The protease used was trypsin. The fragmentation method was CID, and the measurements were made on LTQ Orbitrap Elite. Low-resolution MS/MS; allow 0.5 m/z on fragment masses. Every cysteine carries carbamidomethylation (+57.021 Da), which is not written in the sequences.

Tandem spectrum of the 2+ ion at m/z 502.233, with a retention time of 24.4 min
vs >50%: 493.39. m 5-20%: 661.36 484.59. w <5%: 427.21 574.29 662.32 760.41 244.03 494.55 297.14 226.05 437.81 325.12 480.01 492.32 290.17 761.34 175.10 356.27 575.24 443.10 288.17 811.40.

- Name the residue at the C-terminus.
  Arginine (R)

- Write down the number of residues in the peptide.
  Peptide length = 8 residues.

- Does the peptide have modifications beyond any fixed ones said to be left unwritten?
  The answer is no.

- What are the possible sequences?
  ENVSFHDR
Reliability: secure

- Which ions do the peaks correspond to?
  175.10 is y1; 226.05 is b2-H2O; 244.03 is b2; 290.17 is y2; 325.12 is b3-H2O; 427.21 is y3; 493.39 is parent-H2O++; 574.29 is y4; 575.24 is y4 iso1; 661.36 is y5; 662.32 is y5 iso1; 760.41 is y6; 761.34 is y6 iso1; 811.40 is b7-H2O

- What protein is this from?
  Probable transaldolase (tal, A0A7V9Z5J5), residues 35 to 42.

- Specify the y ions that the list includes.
  y1, y2, y3, y4, y5 and y6.

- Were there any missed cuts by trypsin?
  None present.

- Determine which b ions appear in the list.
  b2.